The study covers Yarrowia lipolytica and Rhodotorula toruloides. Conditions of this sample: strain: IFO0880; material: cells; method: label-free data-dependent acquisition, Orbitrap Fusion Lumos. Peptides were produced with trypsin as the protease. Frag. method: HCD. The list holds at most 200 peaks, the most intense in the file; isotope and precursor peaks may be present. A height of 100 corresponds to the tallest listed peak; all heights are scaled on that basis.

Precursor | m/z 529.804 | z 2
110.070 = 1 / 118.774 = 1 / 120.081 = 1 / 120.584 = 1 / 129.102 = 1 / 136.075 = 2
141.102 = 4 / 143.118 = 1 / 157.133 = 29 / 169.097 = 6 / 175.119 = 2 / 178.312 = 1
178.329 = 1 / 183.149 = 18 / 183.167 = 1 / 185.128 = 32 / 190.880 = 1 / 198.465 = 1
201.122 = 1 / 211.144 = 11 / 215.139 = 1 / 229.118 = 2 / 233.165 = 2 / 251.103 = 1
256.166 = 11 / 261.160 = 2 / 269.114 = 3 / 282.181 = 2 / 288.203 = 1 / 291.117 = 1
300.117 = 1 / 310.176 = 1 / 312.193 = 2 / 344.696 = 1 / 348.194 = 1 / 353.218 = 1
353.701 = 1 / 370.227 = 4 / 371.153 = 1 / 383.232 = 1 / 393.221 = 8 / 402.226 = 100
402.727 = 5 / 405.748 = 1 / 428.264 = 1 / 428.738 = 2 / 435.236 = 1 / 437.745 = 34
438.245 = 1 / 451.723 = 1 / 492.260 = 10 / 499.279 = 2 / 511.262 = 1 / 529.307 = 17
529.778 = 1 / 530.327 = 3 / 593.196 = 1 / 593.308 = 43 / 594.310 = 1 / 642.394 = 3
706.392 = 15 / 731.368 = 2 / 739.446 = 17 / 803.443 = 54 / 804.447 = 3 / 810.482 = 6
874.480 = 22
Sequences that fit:
- AIAPITGM[+15.9949]LR [confident]
Cleavages seen: 8 of 9
Peak labels: y1 175.12; y2 288.20; y3 435.24; y4 492.26; y5 593.31; y6 706.39; y6++ 353.70; y7 803.44; y7++ 402.23; y8 874.48; y8++ 437.75; b2 185.13; b3 256.17; b4 353.22; y4-CH4SO 428.26; y5-CH4SO 529.31; y6-CH4SO 642.39; y6-H2O++ 344.70; y7-CH4SO 739.45; y7-CH4SO++ 370.23; y7-H2O++ 393.22; y8-CH4SO 810.48; y8-CH4SO++ 405.75; y8-H2O++ 428.74; a2 157.13; internal AP-CO 141.10; internal AP 169.10; internal PI-CO 183.15; internal PI 211.14; internal IT 215.14; internal IAP 282.18; internal PIT 312.19; internal APIT 383.23; y7++ 13C 402.73; y8++ 13C 438.25; y5 13C 594.31; y7 13C 804.45